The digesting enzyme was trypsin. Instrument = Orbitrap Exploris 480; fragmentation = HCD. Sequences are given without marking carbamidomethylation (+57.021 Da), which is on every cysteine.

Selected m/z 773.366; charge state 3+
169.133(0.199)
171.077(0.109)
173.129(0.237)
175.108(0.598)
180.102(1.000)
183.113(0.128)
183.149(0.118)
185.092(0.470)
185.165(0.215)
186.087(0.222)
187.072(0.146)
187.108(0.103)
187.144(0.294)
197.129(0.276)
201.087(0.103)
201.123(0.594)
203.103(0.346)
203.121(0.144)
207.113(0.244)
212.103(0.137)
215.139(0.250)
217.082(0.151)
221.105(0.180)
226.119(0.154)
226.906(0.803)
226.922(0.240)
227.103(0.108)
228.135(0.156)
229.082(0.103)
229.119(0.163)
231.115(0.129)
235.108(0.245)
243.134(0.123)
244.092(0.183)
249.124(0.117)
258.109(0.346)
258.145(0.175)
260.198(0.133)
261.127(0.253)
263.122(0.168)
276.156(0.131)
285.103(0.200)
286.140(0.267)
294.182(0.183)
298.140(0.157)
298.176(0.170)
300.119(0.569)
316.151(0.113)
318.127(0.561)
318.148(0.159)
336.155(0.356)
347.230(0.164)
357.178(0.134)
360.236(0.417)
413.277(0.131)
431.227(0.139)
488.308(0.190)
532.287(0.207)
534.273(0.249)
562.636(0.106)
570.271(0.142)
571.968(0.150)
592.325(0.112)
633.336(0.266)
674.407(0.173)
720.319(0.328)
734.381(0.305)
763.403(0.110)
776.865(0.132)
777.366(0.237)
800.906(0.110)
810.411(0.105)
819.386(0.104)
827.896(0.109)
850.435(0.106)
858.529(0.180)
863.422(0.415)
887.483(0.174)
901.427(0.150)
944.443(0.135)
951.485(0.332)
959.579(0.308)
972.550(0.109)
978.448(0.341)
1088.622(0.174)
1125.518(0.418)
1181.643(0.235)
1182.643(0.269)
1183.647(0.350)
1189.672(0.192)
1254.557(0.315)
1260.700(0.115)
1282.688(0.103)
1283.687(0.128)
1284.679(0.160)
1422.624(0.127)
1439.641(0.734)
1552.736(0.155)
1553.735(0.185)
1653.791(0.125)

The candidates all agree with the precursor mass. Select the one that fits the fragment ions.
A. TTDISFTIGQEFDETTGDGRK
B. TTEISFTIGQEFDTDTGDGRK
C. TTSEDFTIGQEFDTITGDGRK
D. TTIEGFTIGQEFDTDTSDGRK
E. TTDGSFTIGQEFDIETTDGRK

A: TTDISFTIGQEFDETTGDGRK. Matched b and y ion counts: 16 for A, 4 for B, 4 for C, 3 for D and 3 for E.

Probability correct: 0.99
Ion assignments: 1439.64 = y13+; 175.11 = a2+; 300.12 = b3-H2O+; 318.13 = b3+; 185.09 = b2-H2O+; 1125.52 = y10+; 360.24 = y3+; 863.42 = y8+; 336.16 = int SFT; 203.10 = b2+; 978.45 = y9+; 720.32 = y13++; 1254.56 = y11+; 734.38 = y7+; 633.34 = y6+; 777.37 = y14++ 13C; 532.29 = y5+; 1553.74 = y14+ 13C; 318.15 = int SFT-H2O; 298.14 = int DIS-H2O; 1552.74 = y14+; 944.44 = y17++; 776.87 = y14++; 1422.62 = y13-NH3+; 1653.79 = y15+; 316.15 = int DIS